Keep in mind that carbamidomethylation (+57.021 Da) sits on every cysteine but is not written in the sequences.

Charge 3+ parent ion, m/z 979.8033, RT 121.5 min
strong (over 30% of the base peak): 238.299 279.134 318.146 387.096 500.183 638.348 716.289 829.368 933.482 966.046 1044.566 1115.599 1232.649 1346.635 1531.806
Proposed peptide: MEDPGSVLSTACGTPGYVAPEVLAQKPY
Match confidence: toss-up
Measured neutral mass: 2936.388 Da
Interpreted peaks: 279.134 y2+, 638.348 int. PEVLAQ, 716.289 b7+, 829.368 b8+, 1044.566 y9+, 1115.599 y10+, 1531.806 y14+

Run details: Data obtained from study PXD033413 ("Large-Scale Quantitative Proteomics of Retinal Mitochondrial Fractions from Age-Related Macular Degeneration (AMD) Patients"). Sampled organism(s): Homo sapiens. Conditions of this sample: material: retinal pigment epithelium, organelle-enriched fraction; clinical group: no AMD (Minnesota Grading System stage 1). Protease: trypsin. Instrument used: Orbitrap Fusion Lumos.